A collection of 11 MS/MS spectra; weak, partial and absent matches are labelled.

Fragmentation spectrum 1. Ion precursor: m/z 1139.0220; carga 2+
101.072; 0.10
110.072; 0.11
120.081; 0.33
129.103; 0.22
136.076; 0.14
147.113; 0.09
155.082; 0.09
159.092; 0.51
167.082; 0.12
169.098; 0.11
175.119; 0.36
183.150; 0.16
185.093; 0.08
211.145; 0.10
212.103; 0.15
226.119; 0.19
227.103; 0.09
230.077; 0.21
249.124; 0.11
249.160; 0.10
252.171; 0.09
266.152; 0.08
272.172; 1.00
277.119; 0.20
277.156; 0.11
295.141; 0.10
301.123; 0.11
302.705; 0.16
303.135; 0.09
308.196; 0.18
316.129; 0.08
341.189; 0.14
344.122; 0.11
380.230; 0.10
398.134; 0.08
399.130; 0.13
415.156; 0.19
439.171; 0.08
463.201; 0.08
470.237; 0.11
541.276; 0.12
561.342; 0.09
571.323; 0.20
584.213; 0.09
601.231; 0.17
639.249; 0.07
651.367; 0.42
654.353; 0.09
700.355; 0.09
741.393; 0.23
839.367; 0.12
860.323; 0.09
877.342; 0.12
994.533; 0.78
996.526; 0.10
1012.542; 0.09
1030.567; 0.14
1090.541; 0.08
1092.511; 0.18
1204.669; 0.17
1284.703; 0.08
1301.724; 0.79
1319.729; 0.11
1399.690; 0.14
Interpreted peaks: none made
Plausible peptides: no reliable match

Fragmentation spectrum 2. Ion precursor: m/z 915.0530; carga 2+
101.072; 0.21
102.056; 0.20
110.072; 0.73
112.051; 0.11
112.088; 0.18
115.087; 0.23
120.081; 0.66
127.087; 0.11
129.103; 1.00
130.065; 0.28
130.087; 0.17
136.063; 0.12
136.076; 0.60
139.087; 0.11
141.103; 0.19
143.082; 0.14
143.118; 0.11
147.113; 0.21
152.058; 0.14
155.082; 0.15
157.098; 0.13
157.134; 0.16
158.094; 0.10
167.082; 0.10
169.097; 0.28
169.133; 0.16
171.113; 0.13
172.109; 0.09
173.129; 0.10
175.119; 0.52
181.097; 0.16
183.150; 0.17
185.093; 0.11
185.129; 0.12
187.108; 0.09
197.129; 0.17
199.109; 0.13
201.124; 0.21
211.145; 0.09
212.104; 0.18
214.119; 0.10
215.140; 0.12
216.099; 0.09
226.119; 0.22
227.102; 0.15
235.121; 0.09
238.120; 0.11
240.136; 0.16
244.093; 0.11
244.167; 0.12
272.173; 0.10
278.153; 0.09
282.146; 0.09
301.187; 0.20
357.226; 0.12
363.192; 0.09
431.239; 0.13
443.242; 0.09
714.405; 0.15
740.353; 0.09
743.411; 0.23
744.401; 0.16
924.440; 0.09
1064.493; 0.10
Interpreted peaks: none made
Plausible peptides: no confident match

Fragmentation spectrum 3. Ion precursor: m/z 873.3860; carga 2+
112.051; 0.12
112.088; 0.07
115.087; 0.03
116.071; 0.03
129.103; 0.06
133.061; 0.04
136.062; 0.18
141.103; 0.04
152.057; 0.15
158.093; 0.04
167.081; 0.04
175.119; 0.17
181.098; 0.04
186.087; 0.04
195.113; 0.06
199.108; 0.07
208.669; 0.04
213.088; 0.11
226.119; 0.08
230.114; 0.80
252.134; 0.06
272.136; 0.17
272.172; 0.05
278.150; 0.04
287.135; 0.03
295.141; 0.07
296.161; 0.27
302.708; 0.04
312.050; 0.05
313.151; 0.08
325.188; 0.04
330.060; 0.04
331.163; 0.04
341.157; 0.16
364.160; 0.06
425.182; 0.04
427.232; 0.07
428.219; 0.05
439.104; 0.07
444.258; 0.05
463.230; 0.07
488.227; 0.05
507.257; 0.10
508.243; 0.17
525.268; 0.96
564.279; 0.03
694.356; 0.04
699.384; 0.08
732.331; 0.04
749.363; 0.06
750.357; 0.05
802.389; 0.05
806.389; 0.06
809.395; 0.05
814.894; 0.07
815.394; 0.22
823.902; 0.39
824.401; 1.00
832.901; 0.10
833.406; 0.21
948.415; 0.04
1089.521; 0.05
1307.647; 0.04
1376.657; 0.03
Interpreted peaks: none made
Plausible peptides: none found

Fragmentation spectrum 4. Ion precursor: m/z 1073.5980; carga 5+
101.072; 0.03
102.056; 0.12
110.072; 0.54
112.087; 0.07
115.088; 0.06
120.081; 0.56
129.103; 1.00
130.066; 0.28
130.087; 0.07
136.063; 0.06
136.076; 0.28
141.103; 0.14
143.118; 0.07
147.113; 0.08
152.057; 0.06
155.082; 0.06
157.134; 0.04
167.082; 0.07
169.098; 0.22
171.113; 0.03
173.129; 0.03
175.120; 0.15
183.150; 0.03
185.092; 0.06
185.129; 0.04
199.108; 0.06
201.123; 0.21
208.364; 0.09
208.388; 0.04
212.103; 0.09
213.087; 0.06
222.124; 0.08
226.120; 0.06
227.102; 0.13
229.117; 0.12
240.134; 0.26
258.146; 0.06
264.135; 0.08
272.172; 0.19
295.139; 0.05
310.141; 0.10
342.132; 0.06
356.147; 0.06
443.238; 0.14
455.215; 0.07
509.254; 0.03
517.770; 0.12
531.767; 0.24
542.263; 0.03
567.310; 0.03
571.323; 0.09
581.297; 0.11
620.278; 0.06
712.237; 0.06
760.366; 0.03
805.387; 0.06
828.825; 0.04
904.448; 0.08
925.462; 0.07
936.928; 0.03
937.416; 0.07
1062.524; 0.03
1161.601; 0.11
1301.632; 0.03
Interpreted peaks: none made
Plausible peptides: none found

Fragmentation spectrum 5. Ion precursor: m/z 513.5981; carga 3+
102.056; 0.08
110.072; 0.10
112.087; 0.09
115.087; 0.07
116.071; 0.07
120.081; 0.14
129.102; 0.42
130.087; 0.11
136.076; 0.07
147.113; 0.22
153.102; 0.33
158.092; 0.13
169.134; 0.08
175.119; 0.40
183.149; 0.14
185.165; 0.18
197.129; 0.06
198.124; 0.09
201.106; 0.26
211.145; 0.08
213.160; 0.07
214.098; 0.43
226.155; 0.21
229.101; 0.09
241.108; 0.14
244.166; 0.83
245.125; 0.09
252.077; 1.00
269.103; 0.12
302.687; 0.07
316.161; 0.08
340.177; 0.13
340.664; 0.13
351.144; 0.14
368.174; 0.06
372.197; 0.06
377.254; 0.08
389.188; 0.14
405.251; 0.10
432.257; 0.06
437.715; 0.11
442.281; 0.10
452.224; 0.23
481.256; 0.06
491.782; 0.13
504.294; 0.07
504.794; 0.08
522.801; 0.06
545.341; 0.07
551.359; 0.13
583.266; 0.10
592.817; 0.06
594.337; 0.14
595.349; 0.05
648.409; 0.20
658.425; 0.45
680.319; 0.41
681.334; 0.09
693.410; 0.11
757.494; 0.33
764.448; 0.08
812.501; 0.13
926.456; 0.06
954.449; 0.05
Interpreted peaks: 147.113 is y1, 244.166 is y2, 551.359 is y5, 648.409 is y6, 211.145 is b2, 129.102 is y1-H2O, 130.087 is y1-NH3, 226.155 is y2-H2O, 583.266 is b10-NH3++, 183.149 is a2, 112.087 is immonium R-NH3
Plausible peptides:
  IPMPRDT[+79.9663]PPPIPK	0.90

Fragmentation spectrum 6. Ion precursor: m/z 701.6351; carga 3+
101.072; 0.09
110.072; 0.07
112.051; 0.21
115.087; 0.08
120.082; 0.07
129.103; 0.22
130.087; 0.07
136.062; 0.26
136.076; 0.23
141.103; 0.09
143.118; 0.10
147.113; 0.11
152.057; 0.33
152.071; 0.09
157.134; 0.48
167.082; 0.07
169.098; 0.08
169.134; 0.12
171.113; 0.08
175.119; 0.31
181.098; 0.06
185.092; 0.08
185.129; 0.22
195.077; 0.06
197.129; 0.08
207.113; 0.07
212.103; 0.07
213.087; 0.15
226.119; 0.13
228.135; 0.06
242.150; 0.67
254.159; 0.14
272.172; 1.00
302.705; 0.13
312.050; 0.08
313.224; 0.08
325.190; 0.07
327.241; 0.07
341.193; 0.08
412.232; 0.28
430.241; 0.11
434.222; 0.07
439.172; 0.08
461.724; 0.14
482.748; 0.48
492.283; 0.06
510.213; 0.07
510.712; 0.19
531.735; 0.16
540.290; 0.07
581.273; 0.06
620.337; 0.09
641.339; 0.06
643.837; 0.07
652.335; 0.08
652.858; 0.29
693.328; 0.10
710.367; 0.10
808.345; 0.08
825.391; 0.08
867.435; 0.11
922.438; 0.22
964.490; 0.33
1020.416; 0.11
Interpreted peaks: none made
Plausible peptides: no peptide assigned

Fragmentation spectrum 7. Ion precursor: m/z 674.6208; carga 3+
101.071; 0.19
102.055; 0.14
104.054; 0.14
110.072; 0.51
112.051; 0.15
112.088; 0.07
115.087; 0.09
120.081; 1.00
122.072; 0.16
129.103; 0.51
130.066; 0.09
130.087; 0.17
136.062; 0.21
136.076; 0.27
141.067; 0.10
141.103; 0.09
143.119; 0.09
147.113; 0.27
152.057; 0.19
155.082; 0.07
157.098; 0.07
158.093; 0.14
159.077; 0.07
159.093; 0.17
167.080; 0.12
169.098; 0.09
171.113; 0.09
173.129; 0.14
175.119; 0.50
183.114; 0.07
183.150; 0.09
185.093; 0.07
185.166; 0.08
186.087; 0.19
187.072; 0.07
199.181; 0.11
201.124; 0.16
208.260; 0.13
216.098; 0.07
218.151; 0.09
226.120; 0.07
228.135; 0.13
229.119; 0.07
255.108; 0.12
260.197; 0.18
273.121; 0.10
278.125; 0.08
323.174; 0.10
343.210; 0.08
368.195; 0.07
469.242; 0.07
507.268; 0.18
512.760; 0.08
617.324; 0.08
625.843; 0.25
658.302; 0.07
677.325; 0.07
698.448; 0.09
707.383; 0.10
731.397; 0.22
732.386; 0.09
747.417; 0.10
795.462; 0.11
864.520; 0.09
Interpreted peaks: 175.119 is y1, 507.268 is y5, 707.383 is y7, 226.120 is b2, 158.093 is y1-NH3, 101.071 is a1, 102.055 is immonium E, 110.072 is immonium H, 112.088 is immonium R-NH3, 120.081 is immonium F, 159.093 is immonium W
Plausible peptides:
  QPHGPS[+79.9663]SGDWGESIGFAGR	0.15
  QPHGPSS[+79.9663]GDWGESIGFAGR	0.10
The fragments leave the site open.

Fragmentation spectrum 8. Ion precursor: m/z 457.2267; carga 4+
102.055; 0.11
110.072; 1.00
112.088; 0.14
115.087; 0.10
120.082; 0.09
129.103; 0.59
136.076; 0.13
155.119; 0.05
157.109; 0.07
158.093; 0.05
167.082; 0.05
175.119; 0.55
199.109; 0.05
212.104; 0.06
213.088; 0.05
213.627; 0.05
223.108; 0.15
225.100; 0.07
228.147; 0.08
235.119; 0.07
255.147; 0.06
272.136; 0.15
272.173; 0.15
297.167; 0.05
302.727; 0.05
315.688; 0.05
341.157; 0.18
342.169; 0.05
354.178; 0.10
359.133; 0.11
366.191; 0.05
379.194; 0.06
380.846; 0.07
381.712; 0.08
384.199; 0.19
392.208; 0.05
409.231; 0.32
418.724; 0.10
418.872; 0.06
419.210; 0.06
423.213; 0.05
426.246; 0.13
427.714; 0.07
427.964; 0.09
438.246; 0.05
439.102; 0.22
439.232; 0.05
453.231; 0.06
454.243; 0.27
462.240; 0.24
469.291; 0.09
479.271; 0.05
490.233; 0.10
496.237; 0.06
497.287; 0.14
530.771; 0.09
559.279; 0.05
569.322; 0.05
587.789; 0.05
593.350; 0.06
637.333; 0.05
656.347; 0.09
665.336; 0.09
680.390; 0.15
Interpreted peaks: 175.119 is y1, 272.173 is y2, 409.231 is y3, 637.333 is y5, 530.771 is b9++, 354.178 is b9+++, 157.109 is y1-H2O, 158.093 is y1-NH3, 255.147 is y2-NH3, 392.208 is y3-NH3, 102.055 is immonium E, 110.072 is immonium H, 112.088 is immonium R-NH3
Plausible peptides:
  KVRDMPVSM[+15.9949]EMPHPR	0.30
  KVRDM[+15.9949]PVSMEMPHPR	0.25
The fragments leave the site open.

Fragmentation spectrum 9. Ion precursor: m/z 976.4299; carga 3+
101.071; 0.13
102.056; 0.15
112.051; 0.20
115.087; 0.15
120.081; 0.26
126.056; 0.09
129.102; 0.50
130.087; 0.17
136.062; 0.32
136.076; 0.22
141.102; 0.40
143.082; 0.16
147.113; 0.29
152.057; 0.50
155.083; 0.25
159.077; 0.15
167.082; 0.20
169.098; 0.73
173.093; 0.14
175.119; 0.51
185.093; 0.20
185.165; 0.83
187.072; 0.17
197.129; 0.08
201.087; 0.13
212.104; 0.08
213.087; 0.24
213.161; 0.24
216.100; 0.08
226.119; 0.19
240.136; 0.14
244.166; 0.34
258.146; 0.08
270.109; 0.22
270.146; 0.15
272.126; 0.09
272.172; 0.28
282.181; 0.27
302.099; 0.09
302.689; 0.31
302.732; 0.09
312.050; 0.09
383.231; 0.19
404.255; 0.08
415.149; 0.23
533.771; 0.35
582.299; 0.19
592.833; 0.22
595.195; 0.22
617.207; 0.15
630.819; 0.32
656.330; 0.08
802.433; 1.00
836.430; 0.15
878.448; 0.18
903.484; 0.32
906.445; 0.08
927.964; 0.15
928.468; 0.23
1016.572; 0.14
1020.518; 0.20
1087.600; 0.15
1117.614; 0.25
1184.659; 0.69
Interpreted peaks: none made
Plausible peptides: no peptide assigned

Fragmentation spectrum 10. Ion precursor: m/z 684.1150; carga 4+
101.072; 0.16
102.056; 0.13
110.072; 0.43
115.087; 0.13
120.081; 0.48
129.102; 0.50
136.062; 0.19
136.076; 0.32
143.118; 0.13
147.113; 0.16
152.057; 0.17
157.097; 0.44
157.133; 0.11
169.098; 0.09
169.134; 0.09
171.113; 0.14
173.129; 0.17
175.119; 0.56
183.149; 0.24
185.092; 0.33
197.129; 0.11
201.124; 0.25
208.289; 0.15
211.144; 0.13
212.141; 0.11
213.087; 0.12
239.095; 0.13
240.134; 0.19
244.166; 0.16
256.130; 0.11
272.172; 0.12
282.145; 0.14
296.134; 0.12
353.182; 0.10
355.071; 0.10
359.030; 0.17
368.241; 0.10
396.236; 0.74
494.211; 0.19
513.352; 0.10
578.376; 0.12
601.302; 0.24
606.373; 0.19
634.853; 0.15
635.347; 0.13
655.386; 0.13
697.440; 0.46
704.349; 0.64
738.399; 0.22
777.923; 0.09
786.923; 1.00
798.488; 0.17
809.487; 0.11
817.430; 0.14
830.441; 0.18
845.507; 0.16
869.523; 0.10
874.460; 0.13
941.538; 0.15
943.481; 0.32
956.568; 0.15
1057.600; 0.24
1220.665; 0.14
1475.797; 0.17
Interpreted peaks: none made
Plausible peptides: no reliable match

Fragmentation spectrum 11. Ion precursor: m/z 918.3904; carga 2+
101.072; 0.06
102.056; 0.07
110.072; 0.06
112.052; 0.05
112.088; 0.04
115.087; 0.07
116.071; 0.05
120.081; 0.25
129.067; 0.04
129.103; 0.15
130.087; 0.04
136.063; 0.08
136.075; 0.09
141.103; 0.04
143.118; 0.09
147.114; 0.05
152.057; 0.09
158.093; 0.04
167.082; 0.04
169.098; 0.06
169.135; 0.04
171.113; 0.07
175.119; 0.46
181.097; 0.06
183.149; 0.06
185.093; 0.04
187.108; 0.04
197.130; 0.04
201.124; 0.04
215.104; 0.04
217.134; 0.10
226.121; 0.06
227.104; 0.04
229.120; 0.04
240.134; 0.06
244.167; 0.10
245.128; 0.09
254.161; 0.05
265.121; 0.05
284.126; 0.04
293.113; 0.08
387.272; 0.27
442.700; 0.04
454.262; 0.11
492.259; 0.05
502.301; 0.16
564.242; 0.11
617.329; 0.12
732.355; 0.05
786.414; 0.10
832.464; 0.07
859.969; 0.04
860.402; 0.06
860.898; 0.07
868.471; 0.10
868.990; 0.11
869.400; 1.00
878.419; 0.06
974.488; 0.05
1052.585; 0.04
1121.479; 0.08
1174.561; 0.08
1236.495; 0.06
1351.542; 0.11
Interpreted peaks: none made
Plausible peptides: not identified

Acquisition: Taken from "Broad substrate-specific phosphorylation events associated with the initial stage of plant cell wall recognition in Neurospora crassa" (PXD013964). In terms of species, the sample is from Neurospora crassa. The proteins had been digested by trypsin. Data were collected on Q Exactive.